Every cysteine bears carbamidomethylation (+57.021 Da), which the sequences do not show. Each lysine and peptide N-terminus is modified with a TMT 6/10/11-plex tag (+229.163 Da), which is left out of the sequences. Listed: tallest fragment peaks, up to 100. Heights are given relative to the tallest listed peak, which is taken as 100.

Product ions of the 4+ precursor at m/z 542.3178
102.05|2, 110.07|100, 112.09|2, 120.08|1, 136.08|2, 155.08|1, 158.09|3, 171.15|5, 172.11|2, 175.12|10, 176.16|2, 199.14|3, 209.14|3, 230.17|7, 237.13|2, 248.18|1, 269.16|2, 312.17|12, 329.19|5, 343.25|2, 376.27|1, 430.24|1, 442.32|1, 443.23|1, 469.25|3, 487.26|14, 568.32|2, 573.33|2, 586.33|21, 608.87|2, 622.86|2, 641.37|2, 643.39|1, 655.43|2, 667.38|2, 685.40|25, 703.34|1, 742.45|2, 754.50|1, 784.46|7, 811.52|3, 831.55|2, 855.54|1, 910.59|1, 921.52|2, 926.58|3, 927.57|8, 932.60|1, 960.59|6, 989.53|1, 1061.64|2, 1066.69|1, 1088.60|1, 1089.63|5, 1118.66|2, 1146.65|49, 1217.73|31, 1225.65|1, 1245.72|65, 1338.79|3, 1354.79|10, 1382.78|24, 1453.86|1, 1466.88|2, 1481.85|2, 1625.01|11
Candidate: MKLEEGVHVVVGTPGR
Chance of being right: 0.99
Lower-ranked matches: none close
Modified residues: only the fixed ones; Molecular formula: C90[13C]8H166N24[15N]2O26S; Precursor mass error: +1.1 ppm; Intensity explained: 86%; Cleavages seen: 12 of 15; Protein: RNA helicase (NEMVEDRAFT_v1g236625, A7RTJ5); Residues: 152-167
Peak labels: 175.12 y1; 329.19 y3; 430.24 y4; 487.26 y5; 586.33 y6; 685.40 y7; 784.46 y8; 921.52 y9; 831.55 b3; 960.59 b4; 1089.63 b5; 1146.65 b6; 1245.72 b7; 1382.78 b8; 1481.85 b9; 158.09 y1-NH3; 312.17 y3-NH3; 469.25 y5-H2O; 568.32 y6-H2O; 667.38 y7-H2O; 932.60 a4; 1061.64 a5; 1118.66 a6; 1217.73 a7; 1354.79 a8; 1453.86 a9; 155.08 int(PG); 171.15 int(VV-CO); 199.14 int(VV); 209.14 int(VH-CO); 237.13 int(VH); 102.05 imm. E; 110.07 imm. H; 112.09 imm. R-NH3; 230.17 whole tag

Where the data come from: The sample was taken from Nematostella vectensis. Conditions of this sample: material: decellularized mesoglea (extracellular matrix). Proteins were digested with trypsin. Instrument for these spectra: Q Exactive.